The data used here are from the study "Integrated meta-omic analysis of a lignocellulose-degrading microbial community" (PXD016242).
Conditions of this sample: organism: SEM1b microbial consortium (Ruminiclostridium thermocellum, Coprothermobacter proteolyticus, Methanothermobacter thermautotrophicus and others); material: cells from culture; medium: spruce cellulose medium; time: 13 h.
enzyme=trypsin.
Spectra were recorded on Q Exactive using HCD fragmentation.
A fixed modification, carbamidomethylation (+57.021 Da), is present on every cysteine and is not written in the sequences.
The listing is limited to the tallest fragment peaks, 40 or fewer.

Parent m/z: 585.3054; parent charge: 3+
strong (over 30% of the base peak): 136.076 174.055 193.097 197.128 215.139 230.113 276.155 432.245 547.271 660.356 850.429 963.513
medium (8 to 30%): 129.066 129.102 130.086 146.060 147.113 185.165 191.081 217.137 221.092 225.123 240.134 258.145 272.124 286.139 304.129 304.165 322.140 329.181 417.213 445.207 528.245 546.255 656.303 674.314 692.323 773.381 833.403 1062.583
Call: ELGYTQVLW[Trp->Kynurenin]LDGVEK (prob. 90%)
Modifications: oxidation to kynurenine on W9
Formula: C80H124N18O26
Backbone bonds with an ion: 8 of 14
Observed mass: 1752.894 Da
Stretches of unproven order: E1-Q6, G12-V13
Peak labels: 136.076 = imm. Y | 660.356 = y6 | 850.429 = y7 | 215.139 = a2 | 230.113 = TQ internal | 432.245 = y4 | 547.271 = y5 | 963.513 = y8 | 193.097 = GY-CO internal | 276.155 = y2 | 258.145 = y2-H2O | 225.123 = b2-H2O | 546.255 = b5-H2O | 129.102 = y1-H2O | 147.113 = y1 | 304.129 = GYT-H2O internal | 329.181 = TQV internal | 833.403 = y7-NH3 | 445.207 = b4-H2O | 1062.583 = y9 | 304.165 = LW[Trp->Kynurenin] internal | 272.124 = DGV internal | 773.381 = b7-H2O | 130.086 = y1-NH3 | 221.092 = GY internal | 692.323 = b6 | 286.139 = LDG internal | 322.140 = GYT internal | 674.314 = b6-H2O